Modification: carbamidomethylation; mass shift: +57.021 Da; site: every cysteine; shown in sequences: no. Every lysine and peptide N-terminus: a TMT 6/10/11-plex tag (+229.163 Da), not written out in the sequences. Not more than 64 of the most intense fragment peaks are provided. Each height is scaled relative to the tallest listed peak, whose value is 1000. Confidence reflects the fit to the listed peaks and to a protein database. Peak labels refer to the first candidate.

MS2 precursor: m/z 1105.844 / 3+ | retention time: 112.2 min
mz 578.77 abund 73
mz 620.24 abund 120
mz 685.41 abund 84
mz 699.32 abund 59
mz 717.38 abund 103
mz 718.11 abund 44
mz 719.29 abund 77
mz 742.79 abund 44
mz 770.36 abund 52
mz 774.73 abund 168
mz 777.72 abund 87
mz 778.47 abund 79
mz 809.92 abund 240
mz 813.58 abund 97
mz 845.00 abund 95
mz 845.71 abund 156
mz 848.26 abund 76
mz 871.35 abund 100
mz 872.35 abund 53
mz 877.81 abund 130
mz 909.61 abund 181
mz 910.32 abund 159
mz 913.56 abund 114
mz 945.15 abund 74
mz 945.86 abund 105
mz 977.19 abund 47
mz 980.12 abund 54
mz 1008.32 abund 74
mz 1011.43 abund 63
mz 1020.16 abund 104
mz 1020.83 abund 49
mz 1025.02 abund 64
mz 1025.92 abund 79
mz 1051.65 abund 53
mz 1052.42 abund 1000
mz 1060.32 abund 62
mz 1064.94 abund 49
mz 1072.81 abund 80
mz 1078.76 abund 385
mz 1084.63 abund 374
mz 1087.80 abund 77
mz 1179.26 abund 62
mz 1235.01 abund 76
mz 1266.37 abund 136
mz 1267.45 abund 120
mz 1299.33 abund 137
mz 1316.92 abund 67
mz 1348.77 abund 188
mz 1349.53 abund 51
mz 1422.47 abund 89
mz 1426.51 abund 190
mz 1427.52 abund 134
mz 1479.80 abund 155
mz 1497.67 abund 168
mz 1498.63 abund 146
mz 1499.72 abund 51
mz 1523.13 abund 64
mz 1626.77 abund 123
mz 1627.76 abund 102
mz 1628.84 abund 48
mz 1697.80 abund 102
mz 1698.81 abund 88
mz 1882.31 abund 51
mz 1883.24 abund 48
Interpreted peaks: y9 (1078.76); b12(2+) or y21-18(3+) (809.92); y12 (1426.51); b22(2+) (1348.77); b11(2+) (774.73); y13 (1497.67); b14(2+) or y24-18(3+) (910.32); b13(2+) (845.71); y13 13C (1498.63); b21(2+) (1299.33); y11 (1266.37); y12 13C (1427.52); y14 (1626.77); y5 (620.24); y11 13C (1267.45); b15(2+) (945.86); b10(2+) (717.38); y14 13C (1627.76); y15 (1697.80); b6 (871.35); y14(2+) (813.58); b23(2+) (1422.47); y15 13C (1698.81); y6 (719.29); y7 (848.26); b4 (699.32); b6 13C (872.35); b5 (770.36)
Matches:
* NIIEATHM[+15.9949]YDNAAEACSTTEEVFNSPR, probability 0.99
Formula: C136[13C]4H216N37[15N]O51S2 | Calculated mass: 3314.5023 Da | Cleavages seen: 15 of 26 | Measured neutral mass: 3314.510 Da

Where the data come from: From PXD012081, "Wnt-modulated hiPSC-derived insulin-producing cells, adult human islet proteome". The sample was taken from Homo sapiens. Sample conditions: run type: fraction series; material: hiPSC-derived pancreatic endocrine cells and adult pancreatic islets (mixed in TMT pool); extract: basic pH reversed-phase peptide fraction. Peptides were generated by digestion with trypsin. The mass spectrometer used was Orbitrap Fusion, with CID as the fragmentation method. Fragments were measured at unit resolution, so match them within 0.5 m/z.